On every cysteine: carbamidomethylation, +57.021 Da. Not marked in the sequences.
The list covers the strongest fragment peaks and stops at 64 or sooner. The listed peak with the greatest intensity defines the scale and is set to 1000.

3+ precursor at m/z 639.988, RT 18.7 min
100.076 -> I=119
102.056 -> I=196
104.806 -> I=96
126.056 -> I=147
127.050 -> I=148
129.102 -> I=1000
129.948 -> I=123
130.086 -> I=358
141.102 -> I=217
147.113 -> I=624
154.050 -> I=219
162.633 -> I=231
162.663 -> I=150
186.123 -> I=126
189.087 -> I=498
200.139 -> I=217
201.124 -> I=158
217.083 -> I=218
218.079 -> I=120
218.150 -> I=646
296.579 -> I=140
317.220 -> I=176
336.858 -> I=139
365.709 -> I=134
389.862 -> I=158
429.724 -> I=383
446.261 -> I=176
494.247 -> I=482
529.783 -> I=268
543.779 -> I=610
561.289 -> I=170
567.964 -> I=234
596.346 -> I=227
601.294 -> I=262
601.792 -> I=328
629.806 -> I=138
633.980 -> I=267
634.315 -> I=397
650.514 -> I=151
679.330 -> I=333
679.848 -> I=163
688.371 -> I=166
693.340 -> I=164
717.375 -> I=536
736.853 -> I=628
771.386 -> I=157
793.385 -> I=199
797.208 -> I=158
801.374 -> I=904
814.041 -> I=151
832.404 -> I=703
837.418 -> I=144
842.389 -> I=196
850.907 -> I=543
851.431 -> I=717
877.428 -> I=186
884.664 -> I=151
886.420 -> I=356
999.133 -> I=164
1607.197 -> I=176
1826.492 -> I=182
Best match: SEGKRKGDEVDGVDEVAK
Reliability: near certain
Chemical formula: C78H132N24O32; Calculated monoisotopic mass: 1916.9439 Da; Matched intensity: 73%; Bonds covered: 11 of 17; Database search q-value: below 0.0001; Source protein: Poly [ADP-ribose] polymerase 1 (PARP1, P09874); Residues: 204-221; Observed mass: 1916.942 Da; Stretches of unproven order: S1-E2, G3-D8
Interpreted peaks: 102.06: Imm-E | 129.10: y1-H2O | 130.09: y1-NH3 | 147.11: y1 | 186.12: int. GK | 189.09: a2 | 200.14: y2-H2O | 201.12: y2-NH3 | 217.08: b2 | 218.15: y2 | 317.22: y3 | 429.72: b8(2+) | 446.26: y4 | 494.25: b9(2+) | 543.78: b10(2+) | 561.29: y5 | 567.96: y16(3+) | 601.29: b11(2+) | 601.79: b11(2+) 13C | 629.81: b12(2+) | 633.98: parent-H2O(3+) | 634.32: parent-NH3(3+) | 679.33: b13(2+) | 717.38: y7 | 736.85: b14(2+) | 801.37: b15(2+) | 832.40: y8 | 842.39: b16-NH3(2+) | 850.91: b16(2+) | 851.43: y16(2+) | 877.43: b17-H2O(2+) | 886.42: b17(2+)

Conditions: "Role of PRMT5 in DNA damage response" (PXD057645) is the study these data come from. Source organism: Homo sapiens. The protease used was trypsin. Which instrument and fragmentation? Orbitrap Exploris 240 and HCD.